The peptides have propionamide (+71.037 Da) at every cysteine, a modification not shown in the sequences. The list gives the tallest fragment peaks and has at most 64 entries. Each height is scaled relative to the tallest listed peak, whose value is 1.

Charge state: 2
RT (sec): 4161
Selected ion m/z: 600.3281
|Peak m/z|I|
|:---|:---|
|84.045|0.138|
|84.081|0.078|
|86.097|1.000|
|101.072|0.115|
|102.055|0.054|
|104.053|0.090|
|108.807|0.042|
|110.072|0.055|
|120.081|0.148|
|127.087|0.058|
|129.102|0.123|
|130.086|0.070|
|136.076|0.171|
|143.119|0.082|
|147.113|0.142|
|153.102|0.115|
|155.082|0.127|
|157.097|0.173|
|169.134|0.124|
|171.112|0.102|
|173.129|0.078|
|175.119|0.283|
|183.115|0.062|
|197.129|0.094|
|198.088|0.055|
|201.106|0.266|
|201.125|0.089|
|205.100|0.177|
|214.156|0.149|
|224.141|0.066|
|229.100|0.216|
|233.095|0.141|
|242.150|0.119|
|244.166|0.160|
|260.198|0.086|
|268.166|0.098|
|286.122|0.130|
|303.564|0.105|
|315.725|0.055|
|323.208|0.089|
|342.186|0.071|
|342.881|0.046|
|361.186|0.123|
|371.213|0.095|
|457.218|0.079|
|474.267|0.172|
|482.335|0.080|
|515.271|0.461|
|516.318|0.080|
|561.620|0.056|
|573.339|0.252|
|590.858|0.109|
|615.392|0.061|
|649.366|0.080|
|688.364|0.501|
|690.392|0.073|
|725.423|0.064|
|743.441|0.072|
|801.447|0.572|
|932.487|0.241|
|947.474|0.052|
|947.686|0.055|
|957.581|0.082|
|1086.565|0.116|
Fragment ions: 175.119: y1 +R, 361.186: y3 +AD, 474.267: y4 +L, 573.339: y5 +V, 688.364: y6 +D, 801.447: y7 +L, 932.487: y8 +M, 515.271: y9^2 +P, 1086.565: y10 +G, 171.112: b2 +LG, 268.166: b3 +P, 153.102: b2-H2O, 143.119: a2, 127.087: internal GP-CO, 155.082: internal GP, 201.106: internal PM-CO, 229.100: internal PM, 286.122: internal GPM, 342.186: internal PML, 86.097: imm(L/I), 104.053: imm(M)
Shortlist:
1. LGPMLDVLADR [99%]
Mods: none
Calculated mass: 1198.6380 Da
Mass error: +3.0 ppm
Share of listed intensity explained: 56%
Bonds covered: 9 of 10
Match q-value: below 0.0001
Source protein: Mannosyl-oligosaccharide glucosidase (MOGS, A0A3Q1M9D9)
Location: 711-721
Species: Bos taurus
Measured neutral mass: 1198.642 Da

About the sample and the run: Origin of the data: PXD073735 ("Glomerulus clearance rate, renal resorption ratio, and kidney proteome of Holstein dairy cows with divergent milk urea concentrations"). The material is from Bos taurus. The proteins were cleaved with trypsin. Instrument = Q Exactive HF.